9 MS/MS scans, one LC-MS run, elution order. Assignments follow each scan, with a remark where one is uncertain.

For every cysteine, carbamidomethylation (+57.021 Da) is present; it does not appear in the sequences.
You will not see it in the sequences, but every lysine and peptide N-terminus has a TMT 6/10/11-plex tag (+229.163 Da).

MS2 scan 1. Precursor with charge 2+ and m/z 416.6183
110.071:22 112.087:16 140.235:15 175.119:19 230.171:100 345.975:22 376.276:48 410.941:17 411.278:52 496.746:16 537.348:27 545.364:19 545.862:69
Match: none found

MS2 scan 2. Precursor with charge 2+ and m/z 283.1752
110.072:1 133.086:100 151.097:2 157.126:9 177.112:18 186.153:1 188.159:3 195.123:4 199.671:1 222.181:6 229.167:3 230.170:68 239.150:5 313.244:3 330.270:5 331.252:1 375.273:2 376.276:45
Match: not identified

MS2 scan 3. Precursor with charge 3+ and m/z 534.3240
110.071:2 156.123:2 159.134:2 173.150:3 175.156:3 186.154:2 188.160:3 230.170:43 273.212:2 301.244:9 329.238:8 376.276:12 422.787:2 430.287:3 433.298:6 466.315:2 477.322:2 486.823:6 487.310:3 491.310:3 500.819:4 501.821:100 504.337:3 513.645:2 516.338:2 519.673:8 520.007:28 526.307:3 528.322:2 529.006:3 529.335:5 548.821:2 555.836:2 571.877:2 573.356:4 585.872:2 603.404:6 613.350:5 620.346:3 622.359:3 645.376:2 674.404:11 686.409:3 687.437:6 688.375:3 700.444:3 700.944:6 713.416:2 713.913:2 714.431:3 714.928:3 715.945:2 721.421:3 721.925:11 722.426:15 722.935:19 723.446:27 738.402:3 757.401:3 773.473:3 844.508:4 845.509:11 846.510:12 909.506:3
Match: SGLKHEDK
Confidence: 90%
Backbone bonds with an ion: 5 of 7; Residues whose order the peaks leave open: S1-L3
Peaks accounted for: tag ion = 230.17; y1 = 376.28; b7²⁺ = 613.35; y2 = 491.31; y4 = 757.40; b3 = 487.31; y3 = 620.35; parent-H2O³⁺ = 528.32; imm(H) = 110.07; b6²⁺ = 555.84; b4²⁺ = 422.79; y5-H2O²⁺ = 548.82

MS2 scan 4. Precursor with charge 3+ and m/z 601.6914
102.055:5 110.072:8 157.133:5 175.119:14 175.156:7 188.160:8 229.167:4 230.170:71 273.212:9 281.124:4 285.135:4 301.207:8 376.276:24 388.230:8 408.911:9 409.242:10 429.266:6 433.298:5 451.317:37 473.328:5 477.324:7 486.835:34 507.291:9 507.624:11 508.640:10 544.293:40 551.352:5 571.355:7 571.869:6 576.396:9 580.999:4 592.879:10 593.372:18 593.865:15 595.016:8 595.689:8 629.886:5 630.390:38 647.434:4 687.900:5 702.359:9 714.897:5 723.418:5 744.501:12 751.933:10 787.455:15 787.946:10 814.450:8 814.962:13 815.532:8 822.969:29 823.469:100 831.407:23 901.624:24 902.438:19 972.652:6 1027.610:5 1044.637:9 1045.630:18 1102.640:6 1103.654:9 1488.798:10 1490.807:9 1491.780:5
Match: not identified

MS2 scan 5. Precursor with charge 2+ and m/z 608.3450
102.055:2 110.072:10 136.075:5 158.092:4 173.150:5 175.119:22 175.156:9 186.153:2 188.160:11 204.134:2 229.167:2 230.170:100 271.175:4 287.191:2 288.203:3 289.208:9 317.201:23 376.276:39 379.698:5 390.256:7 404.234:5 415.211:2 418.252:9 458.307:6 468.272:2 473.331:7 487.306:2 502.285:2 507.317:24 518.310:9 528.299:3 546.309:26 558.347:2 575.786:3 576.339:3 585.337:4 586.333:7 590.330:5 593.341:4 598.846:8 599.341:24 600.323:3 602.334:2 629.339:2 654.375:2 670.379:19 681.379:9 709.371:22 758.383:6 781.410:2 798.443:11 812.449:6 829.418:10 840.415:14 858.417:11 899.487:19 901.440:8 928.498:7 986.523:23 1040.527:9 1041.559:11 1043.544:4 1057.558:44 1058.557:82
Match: SSPQEAVLR
Confidence: 90%
Backbone bonds with an ion: 7 of 8; Residues whose order the peaks leave open: P3-Q4
Peaks accounted for: tag ion = 230.17; parent-H2O²⁺ = 599.34; b1 = 317.20; y1 = 175.12; y8 = 899.49; b8 = 1041.56; b6 = 829.42; a1 = 289.21; b7 = 928.50; y7 = 812.45; y4 = 458.31; b5 = 758.38; b2 = 404.23; y1-NH3 = 158.09; y2-NH3 = 271.18; y2 = 288.20; imm(E) = 102.06; b4 = 629.34

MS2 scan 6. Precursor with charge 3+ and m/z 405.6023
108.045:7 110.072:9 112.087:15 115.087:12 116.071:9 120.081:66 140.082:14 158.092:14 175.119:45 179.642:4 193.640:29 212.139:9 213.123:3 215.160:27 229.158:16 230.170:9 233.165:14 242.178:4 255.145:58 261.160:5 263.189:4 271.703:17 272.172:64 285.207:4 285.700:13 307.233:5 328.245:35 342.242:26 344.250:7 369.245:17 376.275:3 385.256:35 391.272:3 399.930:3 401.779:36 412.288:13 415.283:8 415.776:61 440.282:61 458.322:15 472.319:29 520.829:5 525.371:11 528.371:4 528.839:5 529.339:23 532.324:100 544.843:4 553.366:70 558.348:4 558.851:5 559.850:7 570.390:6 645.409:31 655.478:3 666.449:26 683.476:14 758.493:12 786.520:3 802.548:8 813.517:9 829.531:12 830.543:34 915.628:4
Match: ARIIFIPR
Confidence: 70%
Alternatives: ARIIIFPR, probability 5%
Two adjacent residues could be the other way round.
Peaks accounted for under the best match: y4 = 532.32; b3-NH3 = 553.37; imm(F) = 120.08; y2 = 272.17; b5²⁺ = 415.78; b2-NH3 = 440.28; y2-NH3 = 255.15; y1 = 175.12; y3 = 385.26; b5 = 830.54; y5 = 645.41; b6²⁺ = 472.32; b4-NH3 = 666.45; b4²⁺ = 342.24; b2²⁺ = 229.16; imm(R-NH3) = 112.09; y1-NH3 = 158.09; IF-CO internal = 233.17; b4 = 683.48; b3²⁺ = 285.70; y6 = 758.49; tag ion = 230.17; b5-NH3 = 813.52; a5 = 802.55; b3 = 570.39; IF internal = 261.16; a4 = 655.48; parent-NH3³⁺ = 399.93

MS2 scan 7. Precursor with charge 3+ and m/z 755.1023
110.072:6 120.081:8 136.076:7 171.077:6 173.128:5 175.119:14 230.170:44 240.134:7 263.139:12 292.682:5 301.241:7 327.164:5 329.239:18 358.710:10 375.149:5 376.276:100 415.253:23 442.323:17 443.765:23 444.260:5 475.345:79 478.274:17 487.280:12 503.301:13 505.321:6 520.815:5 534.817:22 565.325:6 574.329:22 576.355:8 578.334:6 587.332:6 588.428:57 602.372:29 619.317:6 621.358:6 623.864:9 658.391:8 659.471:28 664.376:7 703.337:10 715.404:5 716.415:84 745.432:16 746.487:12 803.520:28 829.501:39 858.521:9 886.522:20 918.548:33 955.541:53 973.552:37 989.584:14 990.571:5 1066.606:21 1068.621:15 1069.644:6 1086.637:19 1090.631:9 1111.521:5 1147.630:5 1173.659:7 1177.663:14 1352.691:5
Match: ATTVNIGSISTADGSALVK
Confidence: 99%
Backbone bonds with an ion: 16 of 18; Residues whose order the peaks leave open: A1-T2, G14-S15
Peaks accounted for: y1 = 376.28; b5 = 716.42; y2 = 475.35; y3 = 588.43; b8-H2O = 955.54; tag ion = 230.17; b6 = 829.50; b8 = 973.55; y7 = 918.55; b4 = 602.37; y6 = 803.52; y4 = 659.47; b7 = 886.52; b9 = 1086.64; b9-H2O = 1068.62; y10 = 1177.66; y8 = 989.58; b3 = 503.30; y9 = 1090.63; a7 = 858.52; b10 = 1173.66; y17³⁺ = 621.36; STAD internal = 375.15

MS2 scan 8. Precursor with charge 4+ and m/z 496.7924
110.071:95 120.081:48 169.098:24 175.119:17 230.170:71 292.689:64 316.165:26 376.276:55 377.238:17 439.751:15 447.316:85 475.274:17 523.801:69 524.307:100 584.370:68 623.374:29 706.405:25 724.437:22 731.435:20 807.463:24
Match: FFVTTLPAFFHAK
Confidence: 99%
Backbone bonds with an ion: 9 of 12; Residues whose order the peaks leave open: T4-L6, A8-F9
Peaks accounted for: b2 = 524.31; imm(H) = 110.07; y2 = 447.32; tag ion = 230.17; y7²⁺ = 523.80; y3 = 584.37; y3²⁺ = 292.69; y1 = 376.28; imm(F) = 120.08; b3 = 623.37; PAF internal = 316.17; b4-H2O = 706.41; b5-H2O = 807.46; PA internal = 169.10; y4 = 731.44; y6²⁺ = 475.27; b1 = 377.24

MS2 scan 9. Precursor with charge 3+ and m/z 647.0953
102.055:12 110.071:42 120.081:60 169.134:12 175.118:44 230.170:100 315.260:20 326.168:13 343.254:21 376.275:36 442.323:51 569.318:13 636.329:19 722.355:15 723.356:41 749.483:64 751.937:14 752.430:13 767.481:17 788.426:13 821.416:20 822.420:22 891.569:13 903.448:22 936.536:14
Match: none found

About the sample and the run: The sample was prepared from Mus musculus. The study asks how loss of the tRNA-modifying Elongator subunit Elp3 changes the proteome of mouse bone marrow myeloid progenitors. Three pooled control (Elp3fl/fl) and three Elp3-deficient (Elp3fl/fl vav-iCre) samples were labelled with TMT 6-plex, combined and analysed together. The sample: material: bone marrow myeloid progenitor cells (Lineage- Sca1- Kit+); genotypes mixed: control (Elp3 floxed) and Elp3-deficient (Elp3 floxed vav-iCre), 3 each. Proteins were subjected to digestion with trypsin. MS instrument: Q Exactive.